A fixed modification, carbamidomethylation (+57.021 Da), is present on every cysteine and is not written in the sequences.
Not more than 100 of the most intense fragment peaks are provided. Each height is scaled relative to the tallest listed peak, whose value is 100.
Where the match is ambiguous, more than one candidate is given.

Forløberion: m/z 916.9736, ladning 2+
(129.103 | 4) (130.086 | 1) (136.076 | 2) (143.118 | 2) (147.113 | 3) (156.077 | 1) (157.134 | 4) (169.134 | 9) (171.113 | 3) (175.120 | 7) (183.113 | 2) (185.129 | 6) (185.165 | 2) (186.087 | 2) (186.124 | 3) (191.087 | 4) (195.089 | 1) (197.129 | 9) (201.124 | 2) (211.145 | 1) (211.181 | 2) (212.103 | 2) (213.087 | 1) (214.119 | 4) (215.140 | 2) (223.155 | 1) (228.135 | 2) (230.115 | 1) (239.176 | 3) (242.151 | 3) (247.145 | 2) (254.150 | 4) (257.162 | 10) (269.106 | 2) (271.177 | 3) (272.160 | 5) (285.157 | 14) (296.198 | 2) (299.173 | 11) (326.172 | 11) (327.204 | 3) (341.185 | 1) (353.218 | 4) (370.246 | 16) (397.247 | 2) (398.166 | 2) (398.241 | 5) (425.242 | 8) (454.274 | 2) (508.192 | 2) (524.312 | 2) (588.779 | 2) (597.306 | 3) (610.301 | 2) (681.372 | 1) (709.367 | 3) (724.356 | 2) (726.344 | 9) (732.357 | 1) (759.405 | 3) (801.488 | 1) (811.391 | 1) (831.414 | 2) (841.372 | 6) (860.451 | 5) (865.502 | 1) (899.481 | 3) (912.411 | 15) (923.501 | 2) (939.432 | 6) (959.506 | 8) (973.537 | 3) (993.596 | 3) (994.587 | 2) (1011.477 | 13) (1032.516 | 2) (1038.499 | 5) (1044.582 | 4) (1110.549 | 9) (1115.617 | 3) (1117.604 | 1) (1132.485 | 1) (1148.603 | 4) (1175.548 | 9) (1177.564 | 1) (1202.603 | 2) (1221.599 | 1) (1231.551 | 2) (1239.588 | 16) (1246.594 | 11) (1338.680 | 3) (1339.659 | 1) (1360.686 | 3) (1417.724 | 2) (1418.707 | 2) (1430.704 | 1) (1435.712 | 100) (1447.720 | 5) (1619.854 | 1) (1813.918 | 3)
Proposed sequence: LAGGVPVEVVADETTGYR, confident
PTMs: none
Formula: C80H129N21O28
Monoisotopic mass: 1831.9316 Da
Precursor mass error: +0.6 ppm
Protein match: Aminotransferase (SRIMR7_22210, A0ABY3Z8T3)
Residues: 149-166
Neutral mass: 1831.933 Da
Identified fragments:
  136.076 imm. Y
  143.118 int(VA-CO)
  157.134 a2
  169.134 int(VP-CO)
  171.113 int(VA)
  175.120 y1
  185.129 b2
  186.087 int(AGG)
  197.129 int(VP)
  214.119 int(GGV)
  242.151 b3
  254.150 int(GVP)
  271.177 a4
  285.157 int(AGGV)
  296.198 int(VPV)
  299.173 b4
  326.172 int(PVE)
  353.218 int(GVPV)
  370.246 a5
  398.241 b5
  425.242 int(VPVE)
  524.312 int(PVEVV)
  597.306 y5
  726.344 y6
  841.372 y7
  912.411 y8
  1011.477 y9
  1110.549 y10
  1239.588 y11
  1435.712 y13

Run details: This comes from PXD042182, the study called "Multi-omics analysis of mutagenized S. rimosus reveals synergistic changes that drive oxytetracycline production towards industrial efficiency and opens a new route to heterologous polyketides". Sample from Streptomyces rimosus subsp. rimosus. Sample conditions: material: cells. The digestion used trypsin. Spectrometer: Q Exactive HF. The peak lists were processed by MaxQuant, which moves fragments of known charge to their 1+ m/z.